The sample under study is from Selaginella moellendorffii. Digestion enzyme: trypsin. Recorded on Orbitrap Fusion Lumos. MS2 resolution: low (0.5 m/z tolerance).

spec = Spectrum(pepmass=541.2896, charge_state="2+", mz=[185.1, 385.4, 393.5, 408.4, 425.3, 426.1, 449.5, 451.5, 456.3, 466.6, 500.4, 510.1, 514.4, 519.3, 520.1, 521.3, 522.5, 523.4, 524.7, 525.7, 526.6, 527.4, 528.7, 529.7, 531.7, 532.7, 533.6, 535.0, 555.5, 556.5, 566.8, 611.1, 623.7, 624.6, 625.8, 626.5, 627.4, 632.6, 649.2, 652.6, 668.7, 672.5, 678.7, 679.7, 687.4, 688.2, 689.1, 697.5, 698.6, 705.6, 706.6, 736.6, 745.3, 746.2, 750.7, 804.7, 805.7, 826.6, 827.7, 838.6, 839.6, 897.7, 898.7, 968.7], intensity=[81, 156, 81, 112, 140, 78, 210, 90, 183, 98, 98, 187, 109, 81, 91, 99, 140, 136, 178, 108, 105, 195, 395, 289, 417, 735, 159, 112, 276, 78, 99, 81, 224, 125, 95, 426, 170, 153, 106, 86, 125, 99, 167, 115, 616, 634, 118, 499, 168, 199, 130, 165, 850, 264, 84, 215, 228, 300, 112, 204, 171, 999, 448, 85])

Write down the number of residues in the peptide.
Residue count: 11.

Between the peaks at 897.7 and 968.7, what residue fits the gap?
The difference is 71.0, which corresponds to alanine (A), residue mass 71.0.

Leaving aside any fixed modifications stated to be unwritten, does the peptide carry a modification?
No, none to report.

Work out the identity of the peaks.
{"408.4": "y4", "555.5": "y5", "626.5": "y6", "697.5": "y7", "826.6": "y8", "897.7": "y9", "449.5": "y9^2", "968.7": "y10", "185.1": "b2", "385.4": "b4", "456.3": "b5", "527.4": "b6", "532.7": "precursor-18^2", "556.5": "y5 isotope", "627.4": "y6 isotope", "698.6": "y7 isotope", "827.7": "y8 isotope", "898.7": "y9 isotope"}

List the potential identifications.
LAAEAAFFGGK 99%

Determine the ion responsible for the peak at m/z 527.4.
The identity of the m/z 527.4 peak is b6: the first 6 residues (LAAEAA), charge 1+.

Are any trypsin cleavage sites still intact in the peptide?
Zero.